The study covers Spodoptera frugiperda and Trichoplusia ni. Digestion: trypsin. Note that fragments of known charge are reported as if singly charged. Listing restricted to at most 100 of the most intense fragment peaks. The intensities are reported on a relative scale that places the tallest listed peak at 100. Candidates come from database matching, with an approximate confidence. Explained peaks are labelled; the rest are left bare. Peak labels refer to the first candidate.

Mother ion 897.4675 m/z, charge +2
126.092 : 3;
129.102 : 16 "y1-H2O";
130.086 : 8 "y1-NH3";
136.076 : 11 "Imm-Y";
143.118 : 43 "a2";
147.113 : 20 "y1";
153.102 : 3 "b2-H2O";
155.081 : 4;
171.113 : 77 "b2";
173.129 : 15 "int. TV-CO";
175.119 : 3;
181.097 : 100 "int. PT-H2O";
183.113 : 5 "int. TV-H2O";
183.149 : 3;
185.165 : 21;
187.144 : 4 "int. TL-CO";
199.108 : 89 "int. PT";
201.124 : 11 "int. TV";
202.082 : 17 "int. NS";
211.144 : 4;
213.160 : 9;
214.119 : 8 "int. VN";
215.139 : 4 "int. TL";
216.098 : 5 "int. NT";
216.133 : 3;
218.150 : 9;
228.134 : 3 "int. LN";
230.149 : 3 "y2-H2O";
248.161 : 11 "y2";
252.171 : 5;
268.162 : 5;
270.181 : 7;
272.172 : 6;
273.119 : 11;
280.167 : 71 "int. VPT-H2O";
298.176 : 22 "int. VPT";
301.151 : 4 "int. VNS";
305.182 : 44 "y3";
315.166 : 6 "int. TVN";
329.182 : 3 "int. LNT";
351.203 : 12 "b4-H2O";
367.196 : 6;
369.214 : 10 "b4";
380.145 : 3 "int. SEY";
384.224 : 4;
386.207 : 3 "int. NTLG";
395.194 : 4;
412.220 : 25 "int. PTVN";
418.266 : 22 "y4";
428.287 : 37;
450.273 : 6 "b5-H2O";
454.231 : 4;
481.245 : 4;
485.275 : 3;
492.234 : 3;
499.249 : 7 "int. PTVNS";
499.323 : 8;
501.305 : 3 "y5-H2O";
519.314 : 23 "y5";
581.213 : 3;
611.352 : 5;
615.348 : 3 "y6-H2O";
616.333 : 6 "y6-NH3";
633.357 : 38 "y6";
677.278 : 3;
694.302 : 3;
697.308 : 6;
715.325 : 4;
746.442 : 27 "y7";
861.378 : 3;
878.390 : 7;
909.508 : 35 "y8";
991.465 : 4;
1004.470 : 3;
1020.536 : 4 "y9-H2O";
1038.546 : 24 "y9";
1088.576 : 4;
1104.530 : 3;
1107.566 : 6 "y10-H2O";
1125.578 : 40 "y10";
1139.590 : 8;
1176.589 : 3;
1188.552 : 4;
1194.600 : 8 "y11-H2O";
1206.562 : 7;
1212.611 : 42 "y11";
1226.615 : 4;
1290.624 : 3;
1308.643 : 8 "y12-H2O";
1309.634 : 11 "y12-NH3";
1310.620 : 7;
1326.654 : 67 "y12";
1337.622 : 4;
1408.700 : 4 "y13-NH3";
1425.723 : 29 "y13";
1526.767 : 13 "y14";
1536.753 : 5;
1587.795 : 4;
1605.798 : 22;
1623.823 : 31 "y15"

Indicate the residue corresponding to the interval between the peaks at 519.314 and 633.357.
A residue mass of 114.043, that of asparagine (N), matches the observed gap of 114.043.

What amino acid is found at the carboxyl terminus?
K, lysine.

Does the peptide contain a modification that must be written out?
No, nothing to report.

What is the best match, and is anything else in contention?
AVPTVNSSEYLNTLGTK 99%